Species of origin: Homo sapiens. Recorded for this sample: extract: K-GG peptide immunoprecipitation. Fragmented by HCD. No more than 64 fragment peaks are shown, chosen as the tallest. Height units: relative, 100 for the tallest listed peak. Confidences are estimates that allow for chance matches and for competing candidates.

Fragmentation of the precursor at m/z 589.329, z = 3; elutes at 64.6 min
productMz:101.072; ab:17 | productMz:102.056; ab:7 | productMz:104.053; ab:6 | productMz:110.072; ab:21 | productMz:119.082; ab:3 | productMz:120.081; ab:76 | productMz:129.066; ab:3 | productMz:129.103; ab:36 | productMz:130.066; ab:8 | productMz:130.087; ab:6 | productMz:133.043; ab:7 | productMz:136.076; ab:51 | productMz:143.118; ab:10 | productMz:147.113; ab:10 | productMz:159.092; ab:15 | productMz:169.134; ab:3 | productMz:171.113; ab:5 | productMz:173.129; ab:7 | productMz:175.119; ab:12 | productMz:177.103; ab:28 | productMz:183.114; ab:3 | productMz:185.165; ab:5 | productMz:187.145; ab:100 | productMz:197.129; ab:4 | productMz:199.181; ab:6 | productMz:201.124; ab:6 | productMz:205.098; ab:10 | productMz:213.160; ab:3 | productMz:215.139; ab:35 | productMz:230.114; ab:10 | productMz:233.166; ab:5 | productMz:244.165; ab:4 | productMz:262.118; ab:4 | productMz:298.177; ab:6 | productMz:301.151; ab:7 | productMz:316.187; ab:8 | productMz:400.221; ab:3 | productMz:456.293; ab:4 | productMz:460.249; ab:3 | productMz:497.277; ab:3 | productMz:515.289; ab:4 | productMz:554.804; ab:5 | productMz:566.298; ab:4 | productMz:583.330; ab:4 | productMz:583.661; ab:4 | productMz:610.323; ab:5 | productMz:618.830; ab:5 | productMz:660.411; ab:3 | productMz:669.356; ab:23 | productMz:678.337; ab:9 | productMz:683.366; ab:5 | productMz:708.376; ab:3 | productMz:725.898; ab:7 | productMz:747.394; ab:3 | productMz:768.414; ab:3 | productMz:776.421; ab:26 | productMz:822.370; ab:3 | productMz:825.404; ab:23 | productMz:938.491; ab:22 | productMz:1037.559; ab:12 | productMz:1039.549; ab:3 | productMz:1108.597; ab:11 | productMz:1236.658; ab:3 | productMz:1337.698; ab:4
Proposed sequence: TLTITQAVIFC(+57.02)NTKR
Chance of being right: 99%
Modified residues: carbamidomethylation on C11; Formula: C77H132N22O23S; Matched intensity: 61%; Cleavages seen: 10 of 14; Taxon: Homo sapiens; Measured neutral mass: 1764.965 Da; Order not shown by the fragments: T1-L2, C11-K14
Matched peaks: 187.145 a(2) | 120.081 imm(F) | 215.139 b(2) | 776.421 y(13)++ | 669.356 y(11)++ | 825.404 y(6) | 938.491 y(7) | 101.072 imm(Q) | 175.119 y(1) | 1037.559 y(8) | 1108.597 y(9) | 230.114 int(TQ) | 143.118 int(AV-CO) | 678.337 y(5) | 316.187 b(3) | 133.043 imm(C(cam)) | 725.898 y(12)++ | 301.151 int(TQA) | 298.177 b(3)-H2O | 618.830 y(10)++ | 185.165 int(VI-CO) | 610.323 y(10)-NH3++ | 554.804 y(9)++ | 171.113 int(AV) | 197.129 b(2)-H2O | 1337.698 y(11) | 213.160 int(VI) | 1236.658 y(10) | 400.221 int(TQAV)